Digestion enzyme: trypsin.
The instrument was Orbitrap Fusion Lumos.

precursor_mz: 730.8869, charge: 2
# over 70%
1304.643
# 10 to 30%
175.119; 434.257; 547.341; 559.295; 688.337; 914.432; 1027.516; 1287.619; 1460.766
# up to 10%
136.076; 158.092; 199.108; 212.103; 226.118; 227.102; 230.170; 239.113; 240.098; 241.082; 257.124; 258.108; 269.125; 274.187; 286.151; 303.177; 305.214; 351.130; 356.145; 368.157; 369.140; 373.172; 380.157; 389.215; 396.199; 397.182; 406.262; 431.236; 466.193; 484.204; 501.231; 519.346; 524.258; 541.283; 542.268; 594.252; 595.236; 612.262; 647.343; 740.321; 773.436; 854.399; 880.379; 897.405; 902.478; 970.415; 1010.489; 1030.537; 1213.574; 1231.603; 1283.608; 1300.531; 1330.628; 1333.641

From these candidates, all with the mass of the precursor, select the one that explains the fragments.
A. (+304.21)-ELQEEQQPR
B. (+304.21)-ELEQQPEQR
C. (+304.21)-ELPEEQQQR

The answer is (+304.21)-ELPEEQQQR, option C.

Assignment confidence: high, 99%
Fragment annotation:
y1-NH3 158.092
y1 175.119
y2-NH3 286.151
y2 303.177
whole tag 305.214
internal-PEE 356.145
a1 406.262
y3 431.236
b1 434.257
internal-PEEQ 484.204
a2 519.346
y4-H2O 541.283
y4-NH3 542.268
b2 547.341
y4 559.295
internal-PEEQQ 612.262
y5 688.337
internal-PEEQQQ 740.321
b4 773.436
y7-NH3 897.405
b5 902.478
y7 914.432
y8-NH3 1010.489
y8 1027.516
b6 1030.537
p 1460.766